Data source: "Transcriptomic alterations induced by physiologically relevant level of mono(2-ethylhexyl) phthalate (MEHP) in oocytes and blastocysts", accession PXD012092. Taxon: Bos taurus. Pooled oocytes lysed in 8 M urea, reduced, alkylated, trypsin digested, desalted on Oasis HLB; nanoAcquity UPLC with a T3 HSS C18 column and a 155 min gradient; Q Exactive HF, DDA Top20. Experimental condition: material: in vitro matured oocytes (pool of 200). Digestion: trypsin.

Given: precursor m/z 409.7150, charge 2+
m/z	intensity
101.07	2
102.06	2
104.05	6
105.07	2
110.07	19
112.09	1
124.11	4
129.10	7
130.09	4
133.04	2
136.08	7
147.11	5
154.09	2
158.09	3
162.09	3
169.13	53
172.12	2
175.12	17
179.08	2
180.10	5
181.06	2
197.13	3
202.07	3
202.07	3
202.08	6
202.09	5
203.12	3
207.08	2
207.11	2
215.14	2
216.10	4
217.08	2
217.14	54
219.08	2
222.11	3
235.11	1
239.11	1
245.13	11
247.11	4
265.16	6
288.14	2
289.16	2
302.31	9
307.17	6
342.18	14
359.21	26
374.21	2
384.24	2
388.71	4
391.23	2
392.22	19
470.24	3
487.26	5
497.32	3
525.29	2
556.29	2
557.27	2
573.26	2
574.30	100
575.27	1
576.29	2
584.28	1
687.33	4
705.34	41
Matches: {"IMSQPSR": "almost certain"}
Chemical formula: C33H59N11O11S
Monoisotopic mass: 817.4116 Da
Residues whose order the peaks leave open: P5-S6
Peak identities: 175.12: y1, 359.21: y3, 487.26: y4, 574.30: y5, 705.34: y6, 245.13: b2, 158.09: y1-NH3, 342.18: y3-NH3, 470.24: y4-NH3, 556.29: y5-H2O, 687.33: y6-H2O, 217.14: a2, 216.10: internal SQ, 219.08: internal MS, 101.07: imm Q, 104.05: imm M, 112.09: imm R-NH3